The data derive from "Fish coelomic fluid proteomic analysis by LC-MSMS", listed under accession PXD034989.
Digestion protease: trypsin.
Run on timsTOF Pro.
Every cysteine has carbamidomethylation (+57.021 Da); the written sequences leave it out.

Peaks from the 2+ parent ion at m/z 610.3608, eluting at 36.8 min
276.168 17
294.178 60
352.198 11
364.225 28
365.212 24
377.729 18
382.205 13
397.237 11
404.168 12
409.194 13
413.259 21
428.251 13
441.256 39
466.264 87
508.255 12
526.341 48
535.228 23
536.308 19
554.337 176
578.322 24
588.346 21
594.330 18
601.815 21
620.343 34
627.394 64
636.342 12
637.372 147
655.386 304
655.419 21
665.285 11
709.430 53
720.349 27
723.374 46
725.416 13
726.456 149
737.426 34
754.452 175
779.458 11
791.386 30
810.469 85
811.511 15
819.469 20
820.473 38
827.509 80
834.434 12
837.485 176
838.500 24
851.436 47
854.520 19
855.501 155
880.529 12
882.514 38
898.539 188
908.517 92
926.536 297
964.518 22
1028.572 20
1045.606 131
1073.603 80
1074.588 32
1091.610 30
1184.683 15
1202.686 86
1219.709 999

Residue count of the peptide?
Length: 12 residues.

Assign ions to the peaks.
294.178 (y2 +FK); 365.212 (y3 +A); 466.264 (y4 +T); 779.458 (y7 +LTV); 441.256 (b5); 554.337 (b6 +L); 655.386 (b7 +T); 754.452 (b8 +V); 377.729 (b8^2+); 855.501 (b9 +T); 428.251 (b9^2+); 926.536 (b10 +A); 1073.603 (b11 +F); 276.168 (y2-H2O); 1045.606 (y11-H2O); 637.372 (b7-H2O); 737.426 (b8-NH3); 837.485 (b9-H2O); 908.517 (b10-H2O); 413.259 (a5); 526.341 (a6); 627.394 (a7); 726.456 (a8); 827.509 (a9); 898.539 (a10); 1219.709 (prec)

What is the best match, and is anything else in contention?
1) RVGGALTVTAFK (very strong)
Probable second peptide in the scan: QQLQSAVSGFR, 2+, precursor 610.82. Ions: 636.342 (y6); 723.374 (y7); 851.436 (y8); 964.518 (y9)